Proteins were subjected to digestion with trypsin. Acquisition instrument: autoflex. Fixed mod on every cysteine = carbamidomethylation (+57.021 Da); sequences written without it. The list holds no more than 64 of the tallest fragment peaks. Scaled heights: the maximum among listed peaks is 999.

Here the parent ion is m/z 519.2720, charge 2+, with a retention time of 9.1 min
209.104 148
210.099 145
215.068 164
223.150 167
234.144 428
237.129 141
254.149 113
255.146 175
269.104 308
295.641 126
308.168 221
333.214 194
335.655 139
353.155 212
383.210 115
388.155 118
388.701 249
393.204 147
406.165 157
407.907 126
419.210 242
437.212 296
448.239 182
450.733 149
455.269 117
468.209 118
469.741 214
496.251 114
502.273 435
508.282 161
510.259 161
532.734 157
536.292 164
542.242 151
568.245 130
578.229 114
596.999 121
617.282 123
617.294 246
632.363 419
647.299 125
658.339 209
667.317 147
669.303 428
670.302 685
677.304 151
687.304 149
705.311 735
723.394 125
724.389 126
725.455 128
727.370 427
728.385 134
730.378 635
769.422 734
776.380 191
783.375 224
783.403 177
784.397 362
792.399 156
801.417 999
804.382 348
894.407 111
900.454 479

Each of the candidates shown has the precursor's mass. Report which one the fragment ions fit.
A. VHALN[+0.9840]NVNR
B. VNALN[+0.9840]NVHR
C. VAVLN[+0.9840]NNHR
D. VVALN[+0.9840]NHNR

It's A: VHALN[+0.9840]NVNR. The b and y ions that match come to 6 for A, 1 for B, 1 for C and 1 for D.

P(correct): 0.98
Peak labels: y_7+ at 801.417; y_6+ at 730.378; y_4+ at 502.273; y_7-NH3+ at 784.397; int HALN[+0.9840] at 437.212; y_5+ at 617.294; b_3+ at 308.168; y_8++ at 469.741; precursor-H2O++ at 510.259; b_2+ at 237.129